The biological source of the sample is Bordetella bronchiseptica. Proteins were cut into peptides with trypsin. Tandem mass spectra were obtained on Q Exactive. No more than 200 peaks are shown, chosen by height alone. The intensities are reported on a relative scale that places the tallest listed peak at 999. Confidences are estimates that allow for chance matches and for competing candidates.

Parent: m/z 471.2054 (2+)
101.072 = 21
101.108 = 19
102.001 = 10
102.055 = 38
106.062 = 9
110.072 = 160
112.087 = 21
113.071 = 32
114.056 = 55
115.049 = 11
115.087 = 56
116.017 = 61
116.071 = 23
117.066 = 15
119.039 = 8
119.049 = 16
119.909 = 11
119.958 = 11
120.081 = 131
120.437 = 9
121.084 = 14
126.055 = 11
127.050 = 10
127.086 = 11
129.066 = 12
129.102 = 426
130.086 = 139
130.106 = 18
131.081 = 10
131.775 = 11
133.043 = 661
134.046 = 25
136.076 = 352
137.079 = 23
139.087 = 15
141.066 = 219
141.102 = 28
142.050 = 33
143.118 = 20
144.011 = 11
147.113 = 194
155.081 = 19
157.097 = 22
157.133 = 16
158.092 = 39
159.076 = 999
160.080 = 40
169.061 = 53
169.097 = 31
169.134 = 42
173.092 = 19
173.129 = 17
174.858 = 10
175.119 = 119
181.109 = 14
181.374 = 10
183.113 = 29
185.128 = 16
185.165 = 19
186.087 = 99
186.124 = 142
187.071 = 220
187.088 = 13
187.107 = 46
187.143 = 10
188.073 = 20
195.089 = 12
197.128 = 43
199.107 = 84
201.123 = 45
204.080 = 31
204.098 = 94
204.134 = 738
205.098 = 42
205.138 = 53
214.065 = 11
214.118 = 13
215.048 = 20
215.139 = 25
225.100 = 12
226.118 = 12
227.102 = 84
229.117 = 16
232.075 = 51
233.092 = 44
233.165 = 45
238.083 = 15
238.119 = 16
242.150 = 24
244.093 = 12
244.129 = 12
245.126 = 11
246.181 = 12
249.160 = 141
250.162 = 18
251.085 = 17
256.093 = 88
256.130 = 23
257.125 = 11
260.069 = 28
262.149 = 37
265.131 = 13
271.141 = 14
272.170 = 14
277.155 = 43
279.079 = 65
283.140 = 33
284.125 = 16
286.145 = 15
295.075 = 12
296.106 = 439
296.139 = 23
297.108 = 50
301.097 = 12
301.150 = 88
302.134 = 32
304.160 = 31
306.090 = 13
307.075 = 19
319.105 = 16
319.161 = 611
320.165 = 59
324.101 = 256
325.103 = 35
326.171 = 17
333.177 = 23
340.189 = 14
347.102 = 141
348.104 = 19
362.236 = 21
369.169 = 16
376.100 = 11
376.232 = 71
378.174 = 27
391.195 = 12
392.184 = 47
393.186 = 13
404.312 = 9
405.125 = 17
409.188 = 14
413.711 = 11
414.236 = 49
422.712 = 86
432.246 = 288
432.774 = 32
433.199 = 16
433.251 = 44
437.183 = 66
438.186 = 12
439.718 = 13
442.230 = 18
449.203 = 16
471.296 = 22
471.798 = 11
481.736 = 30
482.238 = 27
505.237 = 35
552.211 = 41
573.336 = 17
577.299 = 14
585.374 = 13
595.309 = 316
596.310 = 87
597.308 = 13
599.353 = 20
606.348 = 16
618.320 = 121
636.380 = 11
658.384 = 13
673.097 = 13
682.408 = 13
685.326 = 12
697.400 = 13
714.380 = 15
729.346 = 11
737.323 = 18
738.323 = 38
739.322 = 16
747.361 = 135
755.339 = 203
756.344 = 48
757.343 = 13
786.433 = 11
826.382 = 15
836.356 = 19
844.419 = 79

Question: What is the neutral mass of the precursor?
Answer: The expression (m/z − 1.00728) × 2 evaluates to 940.396 Da.

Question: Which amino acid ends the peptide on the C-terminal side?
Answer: Lysine [K].

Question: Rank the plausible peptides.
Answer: DAC(+57.02)YIDGK, very high

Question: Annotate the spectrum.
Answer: y(1)+ = 147.113, y(2)+ = 204.134, y(3)+ = 319.161, y(4)+ = 432.246, y(5)+ = 595.309, y(6)+ = 755.339, y(6)++ = 378.174, y(7)+ = 826.382, b(2)+ = 187.071, b(3)+ = 347.102, y(1)-H2O+ = 129.102, y(1)-NH3+ = 130.086, y(2)-H2O+ = 186.124, y(2)-NH3+ = 187.107, y(3)-H2O+ = 301.150, y(3)-NH3+ = 302.134, y(4)-H2O+ = 414.236, y(5)-H2O+ = 577.299, y(6)-H2O+ = 737.323, y(6)-H2O++ = 369.169, b(2)-H2O+ = 169.061, a(2)+ = 159.076, a(3)+ = 319.105, int. ID-CO = 201.123, int. AC(+57.02)-CO = 204.080, int. ID = 229.117, int. AC(+57.02) = 232.075, int. YI-CO = 249.160, int. YI = 277.155, int. C(+57.02)Y-CO = 296.106, int. C(+57.02)Y = 324.101, int. YID = 392.184, int. C(+57.02)YI = 437.183, int. YIDG = 449.203, int. C(+57.02)YID = 552.211, K immonium = 101.108, C(cam) immonium = 133.043, Y immonium = 136.076, y(1)-H2O+ M+1 = 130.106, C(cam) immonium M+1 = 134.046, Y immonium M+1 = 137.079, a(2)+ M+1 = 160.080, y(2)+ M+1 = 205.138, int. YI-CO M+1 = 250.162, int. C(+57.02)Y-CO M+1 = 297.108, y(3)+ M+1 = 320.165, int. C(+57.02)Y M+1 = 325.103, b(3)+ M+1 = 348.104, int. YID M+1 = 393.186, y(4)+ M+1 = 433.251, int. C(+57.02)YI M+1 = 438.186, y(5)+ M+1 = 596.310, y(5)+ M+2 = 597.308, y(6)+ M+1 = 756.344, y(6)+ M+2 = 757.343